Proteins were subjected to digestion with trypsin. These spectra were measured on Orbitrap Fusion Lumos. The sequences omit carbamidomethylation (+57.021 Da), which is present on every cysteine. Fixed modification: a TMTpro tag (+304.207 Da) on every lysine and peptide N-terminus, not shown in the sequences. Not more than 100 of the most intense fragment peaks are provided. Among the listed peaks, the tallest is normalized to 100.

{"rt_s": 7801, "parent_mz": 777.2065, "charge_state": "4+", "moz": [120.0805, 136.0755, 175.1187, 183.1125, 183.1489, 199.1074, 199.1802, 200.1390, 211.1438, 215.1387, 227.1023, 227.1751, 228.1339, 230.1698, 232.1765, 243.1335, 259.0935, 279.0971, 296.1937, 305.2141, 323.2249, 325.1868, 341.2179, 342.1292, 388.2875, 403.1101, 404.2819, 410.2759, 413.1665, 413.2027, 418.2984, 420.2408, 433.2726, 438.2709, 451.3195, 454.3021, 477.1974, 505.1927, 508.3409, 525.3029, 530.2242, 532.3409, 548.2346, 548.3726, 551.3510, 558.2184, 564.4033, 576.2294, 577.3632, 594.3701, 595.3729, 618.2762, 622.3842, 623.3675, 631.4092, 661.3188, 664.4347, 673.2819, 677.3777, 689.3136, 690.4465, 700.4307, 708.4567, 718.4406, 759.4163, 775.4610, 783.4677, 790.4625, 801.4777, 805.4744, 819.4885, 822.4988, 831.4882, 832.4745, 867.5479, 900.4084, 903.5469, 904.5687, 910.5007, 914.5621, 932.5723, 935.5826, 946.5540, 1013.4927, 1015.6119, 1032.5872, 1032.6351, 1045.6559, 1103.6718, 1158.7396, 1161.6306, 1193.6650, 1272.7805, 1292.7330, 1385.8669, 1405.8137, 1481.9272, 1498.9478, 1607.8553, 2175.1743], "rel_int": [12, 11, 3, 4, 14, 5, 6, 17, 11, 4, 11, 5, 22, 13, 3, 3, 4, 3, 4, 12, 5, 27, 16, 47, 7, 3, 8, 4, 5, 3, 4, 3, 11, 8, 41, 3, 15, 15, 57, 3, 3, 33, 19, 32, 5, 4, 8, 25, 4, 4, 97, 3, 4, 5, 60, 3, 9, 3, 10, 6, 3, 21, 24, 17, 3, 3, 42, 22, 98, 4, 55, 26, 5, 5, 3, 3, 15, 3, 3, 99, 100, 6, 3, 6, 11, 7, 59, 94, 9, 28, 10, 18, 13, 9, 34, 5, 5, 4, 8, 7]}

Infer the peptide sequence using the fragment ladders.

The precursor has m/z 777.2065 and charge 4+, which gives a neutral mass of 3104.797 Da.

The y ions, taken from the C-terminus, build up from water plus a proton (19.018):
y1 451.3195: +432.3017 = K(+304.21)
y2 508.3409: +57.0214 = G
y3 595.3729: +87.0320 = S
y4 708.4567: +113.0838 = L/I
y5 822.4988: +114.0421 = N
y6 935.5826: +113.0838 = L/I
y7 1032.6351: +97.0525 = P
y8 1103.6718: +71.0367 = A
y 1607.8553: +504.1835 = an open gap
From the final y ion to the whole peptide (MH+): 1497.95 = an open gap

Stepping through the b ions from the N-terminus, beginning from a proton (1.007):
b1 433.2726: +432.2653 = Q with the terminal +304.21
b2 532.3409: +99.0683 = V
b3 631.4092: +99.0683 = V
b4 718.4406: +87.0314 = S
b5 819.4885: +101.0479 = T
b6 932.5723: +113.0838 = L/I
b7 1045.6559: +113.0836 = L/I
b8 1158.7396: +113.0837 = L/I
b9 1272.7805: +114.0409 = N
b10 1385.8669: +113.0864 = L/I
b11 1498.9478: +113.0809 = L/I

Together the steps give QVVSTLLLNLL[504.1835 Da]APLNLSGK, with each open stretch written as its mass. L stands for leucine or isoleucine, which have the same mass.

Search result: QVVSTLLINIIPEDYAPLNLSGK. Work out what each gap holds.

Gap 504.1835 -> PEDY (504.186)
The whole peptide comes to 3104.798 Da, against 3104.797 measured.

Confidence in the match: 99%
Marked peaks:
932.57,b_6
914.56,b_6-H2O
801.48,b_5-H2O
595.37,y_3
1045.66,b_7
631.41,b_3
1032.64,y_7
508.34,y_2
819.49,b_5
342.13,int PED
451.32,y_1
1385.87,b_10
532.34,b_2
1158.74,b_8
325.19,int PLN
822.50,y_5
576.23,int PEDYA
708.46,y_4
228.13,int IN
700.43,b_4-H2O
718.44,b_4
200.14,int IN-CO
341.22,int LIN
505.19,int PEDY
183.15,int IP-CO
1272.78,b_9
305.21,tag ion
136.08,imm Y
211.14,int IP
227.10,int PE
433.27,b_1
1015.61,y_7-NH3
1103.67,y_8
438.27,int NIIP
1607.86,y_12
935.58,y_6
199.18,int LL-CO
1481.93,b_11-NH3
199.11,int PE-CO
227.18,int LL
577.36,y_3-H2O
1498.95,b_11
805.47,y_5-NH3
215.14,int TL
673.28,int PEDYAP
279.10,int DY
454.30,int LLIN
525.30,int PLNLS
690.45,y_4-H2O